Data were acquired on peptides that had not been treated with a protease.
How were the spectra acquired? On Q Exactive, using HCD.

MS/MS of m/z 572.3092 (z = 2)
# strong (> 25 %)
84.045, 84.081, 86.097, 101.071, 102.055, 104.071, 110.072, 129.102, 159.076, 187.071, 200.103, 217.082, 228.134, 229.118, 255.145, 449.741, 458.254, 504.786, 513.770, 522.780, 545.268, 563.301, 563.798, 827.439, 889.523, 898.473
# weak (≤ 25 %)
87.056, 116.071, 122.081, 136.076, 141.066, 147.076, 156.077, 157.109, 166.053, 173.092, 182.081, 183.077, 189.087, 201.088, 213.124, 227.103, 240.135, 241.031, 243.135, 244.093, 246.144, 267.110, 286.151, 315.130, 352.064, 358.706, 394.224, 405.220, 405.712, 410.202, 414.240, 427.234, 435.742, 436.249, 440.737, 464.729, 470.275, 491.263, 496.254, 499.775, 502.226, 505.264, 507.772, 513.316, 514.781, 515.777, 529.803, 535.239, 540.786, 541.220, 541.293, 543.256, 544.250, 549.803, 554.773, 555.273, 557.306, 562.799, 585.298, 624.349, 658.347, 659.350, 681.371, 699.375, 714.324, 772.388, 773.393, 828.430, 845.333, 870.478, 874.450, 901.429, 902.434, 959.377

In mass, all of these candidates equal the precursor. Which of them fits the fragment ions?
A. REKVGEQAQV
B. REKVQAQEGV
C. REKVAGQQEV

The answer is A. How many b and y ions does each candidate match? 8 for A, 4 for B and 4 for C.

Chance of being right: 99%
Fragment annotation:
imm. E-H2O 84.045
imm. K-NH3 84.081
imm. Q 101.071
imm. E 102.055
y2-H2O 228.134
y2-NH3 229.118
y2 246.144
b2 286.151
internal-GEQ 315.130
b7-H2O^2+ 405.220
b7-NH3^2+ 405.712
b8-H2O^2+ 440.737
b8^2+ 449.741
b4 513.316
b9^2+ 513.770
parent-H2O^2+ 563.301
parent-NH3^2+ 563.798
b6-H2O 681.371
b6 699.375
b7 827.439
a8 870.478
b8 898.473